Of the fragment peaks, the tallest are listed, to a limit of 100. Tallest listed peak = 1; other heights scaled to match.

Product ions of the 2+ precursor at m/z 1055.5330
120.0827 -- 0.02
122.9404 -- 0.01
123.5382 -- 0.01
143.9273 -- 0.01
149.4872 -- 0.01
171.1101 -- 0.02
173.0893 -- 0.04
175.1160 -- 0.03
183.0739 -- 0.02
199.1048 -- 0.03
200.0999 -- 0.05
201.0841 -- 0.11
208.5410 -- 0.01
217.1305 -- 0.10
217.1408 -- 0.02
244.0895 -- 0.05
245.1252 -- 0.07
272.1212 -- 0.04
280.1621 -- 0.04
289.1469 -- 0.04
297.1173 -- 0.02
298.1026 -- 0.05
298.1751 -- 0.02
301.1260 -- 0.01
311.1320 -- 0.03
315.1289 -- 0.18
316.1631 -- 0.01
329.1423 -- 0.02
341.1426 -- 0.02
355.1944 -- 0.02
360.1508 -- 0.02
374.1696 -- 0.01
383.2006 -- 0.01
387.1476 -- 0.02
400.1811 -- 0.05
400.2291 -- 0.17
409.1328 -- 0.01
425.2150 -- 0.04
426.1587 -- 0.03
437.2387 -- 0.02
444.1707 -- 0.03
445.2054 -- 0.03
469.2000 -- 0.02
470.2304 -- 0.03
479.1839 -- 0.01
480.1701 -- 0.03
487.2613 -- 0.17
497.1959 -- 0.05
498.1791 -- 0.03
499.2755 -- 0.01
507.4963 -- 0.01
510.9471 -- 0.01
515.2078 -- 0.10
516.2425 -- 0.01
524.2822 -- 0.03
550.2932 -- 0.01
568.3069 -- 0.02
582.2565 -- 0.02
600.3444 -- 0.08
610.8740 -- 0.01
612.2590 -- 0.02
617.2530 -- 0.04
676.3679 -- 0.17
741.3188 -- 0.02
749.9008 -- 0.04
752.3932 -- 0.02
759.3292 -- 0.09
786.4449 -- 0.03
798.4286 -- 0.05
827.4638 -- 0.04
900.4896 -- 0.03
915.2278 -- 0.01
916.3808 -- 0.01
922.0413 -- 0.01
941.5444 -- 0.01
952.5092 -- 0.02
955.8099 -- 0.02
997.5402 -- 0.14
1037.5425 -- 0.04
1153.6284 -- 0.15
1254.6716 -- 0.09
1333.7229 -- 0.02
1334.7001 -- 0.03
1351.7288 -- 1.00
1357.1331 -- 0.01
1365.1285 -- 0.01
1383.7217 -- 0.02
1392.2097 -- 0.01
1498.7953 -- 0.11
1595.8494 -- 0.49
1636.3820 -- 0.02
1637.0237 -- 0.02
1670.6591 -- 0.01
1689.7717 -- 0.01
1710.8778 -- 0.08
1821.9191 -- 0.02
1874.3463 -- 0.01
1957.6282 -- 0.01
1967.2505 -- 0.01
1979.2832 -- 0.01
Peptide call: AEAQDPFPTVGPNSVLSPQR 99%
Mass error: +1.1 ppm
Explained intensity: 75%
Cleavages seen: 15 of 19
Fragment assignments: 120.0827 is imm. F, 173.0893 is a2, 175.1160 is y1, 183.0739 is b2-H2O, 201.0841 is b2, 272.1212 is b3, 280.1621 is internal PTV-H2O, 298.1751 is internal PTV, 311.1320 is internal EAQ-H2O, 315.1289 is internal AQD, 329.1423 is internal EAQ, 341.1426 is internal QDP, 355.1944 is internal PTVG, 383.2006 is y3-NH3, 400.1811 is b4, 400.2291 is y3, 444.1707 is internal EAQD, 470.2304 is y4-NH3, 487.2613 is y4, 497.1959 is b5-H2O, 498.1791 is b5-NH3, 515.2078 is b5, 568.3069 is y11-H2O²⁺, 600.3444 is y5, 612.2590 is b6, 676.3679 is y13²⁺, 741.3188 is b7-H2O, 749.9008 is y14²⁺, 759.3292 is b7, 786.4449 is y7, 798.4286 is y15²⁺, 900.4896 is y8, 997.5402 is y9, 1037.5425 is y10-NH3, 1153.6284 is y11, 1254.6716 is y12, 1333.7229 is y13-H2O, 1334.7001 is y13-NH3, 1351.7288 is y13, 1498.7953 is y14, 1595.8494 is y15, 1710.8778 is y16, 1821.9191 is y17-NH3

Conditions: The sample comes from Homo sapiens. Recorded for this sample: clinical group: histologically normal; time: adult; material: B cells; extract: basic reversed-phase peptide fractionation; method: basic reversed-phase fractionation, LTQ Orbitrap Elite; fraction: 12. The technique used to fragment the peptides was HCD.